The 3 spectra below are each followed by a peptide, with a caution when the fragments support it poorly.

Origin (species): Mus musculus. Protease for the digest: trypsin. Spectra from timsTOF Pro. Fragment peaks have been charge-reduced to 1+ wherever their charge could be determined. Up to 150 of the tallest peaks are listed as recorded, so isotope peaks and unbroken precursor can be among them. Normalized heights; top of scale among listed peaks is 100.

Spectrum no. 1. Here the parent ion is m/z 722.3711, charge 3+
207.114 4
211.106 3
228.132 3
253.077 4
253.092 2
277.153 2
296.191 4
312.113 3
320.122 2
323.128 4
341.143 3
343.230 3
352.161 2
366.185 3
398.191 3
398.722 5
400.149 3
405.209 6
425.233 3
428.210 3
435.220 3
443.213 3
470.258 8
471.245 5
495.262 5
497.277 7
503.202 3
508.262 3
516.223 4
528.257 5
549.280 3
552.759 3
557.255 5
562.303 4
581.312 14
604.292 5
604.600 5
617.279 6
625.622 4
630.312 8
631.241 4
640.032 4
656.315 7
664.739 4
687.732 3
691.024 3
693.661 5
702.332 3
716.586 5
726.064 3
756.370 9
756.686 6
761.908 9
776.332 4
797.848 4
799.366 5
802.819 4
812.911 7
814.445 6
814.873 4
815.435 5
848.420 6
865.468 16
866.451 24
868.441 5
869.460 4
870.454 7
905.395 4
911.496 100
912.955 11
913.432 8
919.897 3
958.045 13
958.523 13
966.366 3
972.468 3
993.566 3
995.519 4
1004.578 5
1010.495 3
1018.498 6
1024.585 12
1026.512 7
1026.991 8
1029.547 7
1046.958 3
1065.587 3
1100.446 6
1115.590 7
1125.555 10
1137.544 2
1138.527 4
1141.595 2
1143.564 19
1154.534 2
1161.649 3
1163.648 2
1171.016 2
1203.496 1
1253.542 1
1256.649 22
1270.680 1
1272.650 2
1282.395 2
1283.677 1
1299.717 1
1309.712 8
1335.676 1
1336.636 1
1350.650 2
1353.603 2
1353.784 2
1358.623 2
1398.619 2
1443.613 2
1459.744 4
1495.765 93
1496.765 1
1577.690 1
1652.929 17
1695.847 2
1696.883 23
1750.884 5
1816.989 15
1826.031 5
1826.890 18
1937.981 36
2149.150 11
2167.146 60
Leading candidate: INLEAEPQEFKPIGTAHN[Deamidated]R (toss-up); or INLEAEPQ[Deamidated]EFKPIGTAHNR (long shot)
Positional isomers that this scan does not fully resolve.
From protein: PDZ and LIM domain protein 3 (Pdlim3, O70209)
Peaks accounted for, assuming the first: 211.106 b2-NH3; 228.132 b2; 443.213 LEAE internal; 470.258 b4; 562.303 y10-H2O^2; 656.315 y6; 812.911 y14^2; 848.420 y15^2; 866.451 y8; 912.955 y16^2; 1026.512 y18^2; 1154.534 b10-NH3; 1270.680 y11; 1495.765 y13; 1496.765 y13 13C; 1695.847 y15; 1937.981 y17

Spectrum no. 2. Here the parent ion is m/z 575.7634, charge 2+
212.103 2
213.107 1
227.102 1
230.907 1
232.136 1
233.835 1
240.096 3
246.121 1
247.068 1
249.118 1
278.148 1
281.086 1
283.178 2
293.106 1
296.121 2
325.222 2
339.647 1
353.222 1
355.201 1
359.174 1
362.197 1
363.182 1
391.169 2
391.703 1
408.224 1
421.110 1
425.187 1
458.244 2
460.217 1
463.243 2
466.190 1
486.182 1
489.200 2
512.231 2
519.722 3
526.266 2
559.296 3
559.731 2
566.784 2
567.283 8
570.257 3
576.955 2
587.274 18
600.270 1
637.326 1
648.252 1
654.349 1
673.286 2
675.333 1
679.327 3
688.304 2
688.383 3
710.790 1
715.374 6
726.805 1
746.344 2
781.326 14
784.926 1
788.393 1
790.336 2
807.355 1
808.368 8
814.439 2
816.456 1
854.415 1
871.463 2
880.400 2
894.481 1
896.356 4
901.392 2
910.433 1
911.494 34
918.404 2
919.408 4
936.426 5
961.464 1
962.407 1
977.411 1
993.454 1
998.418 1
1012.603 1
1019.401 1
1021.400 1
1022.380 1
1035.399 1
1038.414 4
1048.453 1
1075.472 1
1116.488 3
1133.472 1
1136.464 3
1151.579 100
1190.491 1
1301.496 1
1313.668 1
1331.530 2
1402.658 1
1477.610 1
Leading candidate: DVQETDTSQK (very likely)
Specificity: one end was not made by the enzyme | Order not fixed by the main ion series: D1-V2, T5-D6, S8-K10
Peaks accounted for: 362.197 y3; 463.243 y4; 679.327 y6; 808.368 y7; 918.404 y8-H2O; 919.408 y8-NH3; 936.426 y8

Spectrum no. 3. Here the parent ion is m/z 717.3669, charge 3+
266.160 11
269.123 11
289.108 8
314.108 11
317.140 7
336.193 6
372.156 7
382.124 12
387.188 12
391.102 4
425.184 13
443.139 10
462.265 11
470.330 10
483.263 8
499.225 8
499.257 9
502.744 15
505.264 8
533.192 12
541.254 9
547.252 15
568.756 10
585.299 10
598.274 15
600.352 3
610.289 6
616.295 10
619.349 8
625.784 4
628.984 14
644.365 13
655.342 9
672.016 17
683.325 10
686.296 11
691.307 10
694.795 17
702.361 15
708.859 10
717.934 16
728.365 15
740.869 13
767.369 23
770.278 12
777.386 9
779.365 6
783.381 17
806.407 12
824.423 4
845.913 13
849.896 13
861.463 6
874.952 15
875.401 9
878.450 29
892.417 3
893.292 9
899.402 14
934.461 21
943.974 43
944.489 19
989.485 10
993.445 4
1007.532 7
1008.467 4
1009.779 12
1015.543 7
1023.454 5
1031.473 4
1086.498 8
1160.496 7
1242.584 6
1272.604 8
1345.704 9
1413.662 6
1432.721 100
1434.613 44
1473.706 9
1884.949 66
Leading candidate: HKPVTNQ[Deamidated]IESHPYLTQEK (long shot); or HKPVTN[Deamidated]QIESHPYLTQEK (long shot)
Positional isomers that this scan does not fully resolve.
Peaks accounted for, assuming the first: 266.160 b2; 387.188 y3-NH3; 499.257 y8-H2O^2; 505.264 y4; 616.295 y10^2; 728.365 y12-H2O^2; 806.407 b7; 878.450 y7; 934.461 y16-NH3^2; 1272.604 b11; 1473.706 y12; 1884.949 y16